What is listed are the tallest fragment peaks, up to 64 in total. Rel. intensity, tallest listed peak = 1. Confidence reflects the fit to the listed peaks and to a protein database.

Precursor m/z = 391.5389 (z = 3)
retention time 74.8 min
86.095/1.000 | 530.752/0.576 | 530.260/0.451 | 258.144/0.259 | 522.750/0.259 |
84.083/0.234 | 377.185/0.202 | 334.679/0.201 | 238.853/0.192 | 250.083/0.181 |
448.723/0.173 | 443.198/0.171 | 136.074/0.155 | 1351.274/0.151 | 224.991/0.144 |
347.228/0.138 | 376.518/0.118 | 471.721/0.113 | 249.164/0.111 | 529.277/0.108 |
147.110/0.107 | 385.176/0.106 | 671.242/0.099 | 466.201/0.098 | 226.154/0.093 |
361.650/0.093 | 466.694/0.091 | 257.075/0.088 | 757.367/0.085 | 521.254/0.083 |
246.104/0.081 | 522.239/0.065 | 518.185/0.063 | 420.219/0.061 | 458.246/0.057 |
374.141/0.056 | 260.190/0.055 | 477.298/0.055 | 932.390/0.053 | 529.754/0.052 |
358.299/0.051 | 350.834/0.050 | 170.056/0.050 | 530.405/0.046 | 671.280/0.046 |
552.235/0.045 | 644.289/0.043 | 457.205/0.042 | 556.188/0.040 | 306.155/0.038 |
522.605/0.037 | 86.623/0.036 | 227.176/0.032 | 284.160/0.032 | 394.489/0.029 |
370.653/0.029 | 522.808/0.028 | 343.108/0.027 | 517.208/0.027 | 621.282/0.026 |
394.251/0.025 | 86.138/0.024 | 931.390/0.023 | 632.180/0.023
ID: IYGLDAIIEK with a potassium ion in place of a proton (+37.956 Da); the site is not settled
Match confidence: very low
Observed mass: 1171.595 Da
Annotated peaks: imm. L/I = 86.095, y9^2 = 530.260, y2-18 = 258.144, y8^2 = 448.723, imm. Y = 136.074, a2 = 249.164, y9-18^2 = 521.254, y7^2 = 420.219, b6 = 671.280

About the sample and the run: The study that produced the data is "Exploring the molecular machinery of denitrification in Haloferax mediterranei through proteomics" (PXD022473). The sample was taken from Haloferax mediterranei ATCC 33500. The sample: strain: R-4 (ATCC 33500); material: membrane fraction (detergent micelles); genotype: wild type; treatment: anaerobic with 50 mM nitrate (denitrifying); time: 6 days anaerobic incubation; medium: 20% salt water with 0.5% yeast extract; extract: Triton X-100 solubilised membrane proteins; method: reversed-phase peptide LC, positive ESI QTOF, Auto MS/MS. Proteins were digested with trypsin. Fragmented by CID.